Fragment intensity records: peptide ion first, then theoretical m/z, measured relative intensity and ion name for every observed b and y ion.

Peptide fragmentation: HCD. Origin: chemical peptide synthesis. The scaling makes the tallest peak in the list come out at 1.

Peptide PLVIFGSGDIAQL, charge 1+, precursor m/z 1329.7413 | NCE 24
• (211.144 0.04) [b2]
• (260.160 0.03) [y2]
• (310.213 0.18) [b3]
• (331.198 0.04) [y3]
• (423.297 0.20) [b4]
• (444.282 0.02) [y4]
• (570.365 0.27) [b5]
• (616.330 0.01) [y6]
• (627.386 0.13) [b6]
• (703.362 0.05) [y7]
• (714.419 0.20) [b7]
• (760.384 0.38) [y8]
• (771.440 0.09) [b8]
• (886.467 0.79) [b9]
• (907.452 0.48) [y9]
• (999.551 1.00) [b10]
• (1020.536 0.22) [y10]
• (1070.588 0.87) [b11]
• (1119.604 0.06) [y11]
• (1198.647 0.82) [b12]

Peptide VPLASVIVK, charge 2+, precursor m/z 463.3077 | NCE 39
• (147.113 0.42) [y1]
• (197.128 0.18) [b2]
• (246.181 0.30) [y2]
• (359.265 0.22) [y3]
• (381.250 0.04) [b4]
• (413.773 0.54) [y8++]
• (458.334 0.06) [y4]
• (468.282 0.31) [b5]
• (545.366 0.17) [y5]
• (567.350 0.05) [b6]
• (616.403 1.00) [y6]
• (680.434 0.03) [b7]
• (729.487 0.89) [y7]
• (826.540 0.22) [y8]

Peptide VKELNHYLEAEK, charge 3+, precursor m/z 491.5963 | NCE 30
• (147.113 0.67) [y1]
• (228.171 0.03) [b2]
• (276.155 0.15) [y2]
• (347.193 0.40) [y3]
• (361.203 0.36) [b6++]
• (376.695 0.04) [y6++]
• (442.735 0.19) [b7++]
• (445.224 0.39) [y7++]
• (476.235 0.34) [y4]
• (499.277 0.11) [b8++]
• (563.798 0.28) [b9++]
• (584.340 0.13) [b5]
• (589.319 0.61) [y5]
• (599.317 0.24) [b10++]
• (663.838 0.08) [b11++]
• (687.357 1.00) [y11++]
• (721.399 0.23) [b6]
• (752.383 0.88) [y6]
• (884.462 0.06) [b7]
• (889.441 0.22) [y7]
• (997.547 0.04) [b8]
• (1126.589 0.04) [b9]
• (1197.626 0.03) [b10]

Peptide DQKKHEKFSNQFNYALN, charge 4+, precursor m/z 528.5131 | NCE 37
• (133.061 1.00) [y1]
• (244.093 0.07) [b2]
• (246.145 0.12) [y2]
• (372.188 0.02) [b3]
• (457.565 0.03) [b11+++]
• (500.283 0.04) [b4]
• (506.588 0.02) [b12+++]
• (521.277 0.02) [b8++]
• (544.602 0.05) [b13+++]
• (564.793 0.02) [b9++]
• (598.957 0.04) [b14+++]
• (621.815 0.04) [b10++]
• (637.342 0.01) [b5]
• (685.844 0.15) [b11++]
• (759.378 0.10) [b12++]
• (766.384 0.03) [b6]
• (816.400 0.22) [b13++]
• (894.479 0.02) [b7]
• (897.932 0.05) [b14++]
• (933.450 0.03) [b15++]
• (1041.548 0.01) [b8]

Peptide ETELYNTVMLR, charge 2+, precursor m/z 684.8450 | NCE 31
• (175.119 0.13) [y1]
• (231.098 0.13) [b2]
• (288.203 0.08) [y2]
• (360.140 0.20) [b3]
• (419.243 0.22) [y3]
• (473.224 0.04) [b4]
• (518.312 0.15) [y4]
• (619.360 0.24) [y5]
• (733.403 0.79) [y6]
• (896.466 1.00) [y7]
• (1009.550 0.35) [y8]
• (1138.593 0.22) [y9]

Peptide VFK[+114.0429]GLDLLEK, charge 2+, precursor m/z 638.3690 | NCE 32
• (147.113 0.16) [y1]
• (247.144 0.11) [b2]
• (276.155 0.17) [y2]
• (389.239 0.11) [y3]
• (489.282 0.32) [b3]
• (502.324 0.15) [y4]
• (515.301 0.27) [y8++]
• (546.303 0.01) [b4]
• (588.835 0.43) [y9++]
• (617.350 0.13) [y5]
• (659.388 0.03) [b5]
• (730.435 0.08) [y6]
• (774.414 0.03) [b6]
• (787.456 1.00) [y7]
• (887.499 0.06) [b7]
• (1000.583 0.04) [b8]
• (1029.594 0.54) [y8]
• (1176.662 0.08) [y9]

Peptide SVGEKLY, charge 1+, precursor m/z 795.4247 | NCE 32
• (187.108 0.39) [b2]
• (244.129 0.31) [b3]
• (295.165 0.06) [y2]
• (373.172 0.47) [b4]
• (423.260 0.44) [y3]
• (501.267 0.24) [b5]
• (552.303 0.05) [y4]
• (609.324 0.16) [y5]
• (614.351 1.00) [b6]

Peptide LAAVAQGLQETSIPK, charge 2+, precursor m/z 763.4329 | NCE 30
• (147.113 0.16) [y1]
• (185.128 0.54) [b2]
• (244.166 0.89) [y2]
• (256.166 1.00) [b3]
• (355.234 0.21) [b4]
• (357.250 0.07) [y3]
• (426.271 0.13) [b5]
• (545.329 0.11) [y5]
• (550.801 0.06) [y10++]
• (554.330 0.09) [b6]
• (674.372 0.10) [y6]
• (706.891 0.05) [y14++]
• (724.435 0.06) [b8]
• (802.430 0.21) [y7]
• (915.515 0.12) [y8]
• (972.536 0.71) [y9]
• (1100.595 0.38) [y10]
• (1171.632 0.73) [y11]
• (1270.700 0.08) [y12]

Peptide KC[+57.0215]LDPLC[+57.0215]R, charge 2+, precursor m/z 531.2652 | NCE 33
• (175.119 0.06) [y1]
• (289.133 0.08) [b2]
• (335.150 0.02) [y2]
• (402.217 0.02) [b3]
• (517.244 0.11) [b4]
• (545.286 1.00) [y4]
• (660.313 0.12) [y5]
• (773.397 0.19) [y6]
• (933.428 0.31) [y7]